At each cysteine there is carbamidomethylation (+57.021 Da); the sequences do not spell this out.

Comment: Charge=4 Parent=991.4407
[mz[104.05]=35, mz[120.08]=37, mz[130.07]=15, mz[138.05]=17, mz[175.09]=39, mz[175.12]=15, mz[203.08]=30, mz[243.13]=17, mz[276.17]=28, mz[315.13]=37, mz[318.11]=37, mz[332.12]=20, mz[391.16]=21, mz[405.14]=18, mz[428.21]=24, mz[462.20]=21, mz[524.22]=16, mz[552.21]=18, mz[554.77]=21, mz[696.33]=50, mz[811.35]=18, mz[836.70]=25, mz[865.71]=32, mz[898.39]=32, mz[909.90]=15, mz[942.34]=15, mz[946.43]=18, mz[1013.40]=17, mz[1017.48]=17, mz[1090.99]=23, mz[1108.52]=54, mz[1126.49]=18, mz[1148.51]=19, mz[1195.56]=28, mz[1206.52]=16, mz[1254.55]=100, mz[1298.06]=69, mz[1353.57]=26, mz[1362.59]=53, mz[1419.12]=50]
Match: MADSFFGADAILESPDDFSQHDQDKSPLSDSGFETR
Confidence: 99%
Alternatives: none found
Modifications: none | Formula: C170H248N44O64S | Error: +2.8 ppm | Matched intensity: 91% | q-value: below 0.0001 | Protein: 480-kDa ankyrinG (Ank3, W6PPR4) | Organism: Mus musculus | Residues whose order the peaks leave open: M1-A2, F6-A10, P15-D16, S19-Q20, H21-K25, P27-L28, S31-E34
Matched peaks: 1254.55 (y22 2+); 1298.06 (y23 2+); 1108.52 (y10); 1362.59 (y24 2+); 1419.12 (y25 2+); 696.33 (y6); 175.09 (a2); 120.08 (Imm-F); 315.13 (GADA internal); 318.11 (b3); 104.05 (Imm-M); 898.39 (y8); 865.71 (y23 3+); 203.08 (b2); 1195.56 (y11); 276.17 (y2); 1353.57 (y24-H2O 2+); 836.70 (y22 3+); 428.21 (DKSP internal); 1090.99 (y19 2+); 391.16 (FGAD internal); 554.77 (y10 2+); 1148.51 (y20 2+); 1126.49 (b11); 405.14 (b4); 811.35 (y7); 552.21 (b5); 946.43 (y25 3+); 1013.40 (b10); 243.13 (LE internal); 1017.48 (y18 2+); 524.22 (a5); 175.12 (y1); 909.90 (y16 2+)

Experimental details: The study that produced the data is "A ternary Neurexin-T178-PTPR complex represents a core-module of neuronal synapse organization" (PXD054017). Organisms in this study: Mus musculus and Rattus norvegicus. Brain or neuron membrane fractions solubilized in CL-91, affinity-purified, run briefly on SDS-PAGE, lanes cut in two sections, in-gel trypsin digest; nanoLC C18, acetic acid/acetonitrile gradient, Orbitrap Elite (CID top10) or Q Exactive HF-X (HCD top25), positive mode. Sample conditions: material: brain membrane fraction; treatment: none (input membranes); method: Q Exactive HF-X, HCD top25. The digestion used trypsin. How were the ions fragmented? By HCD.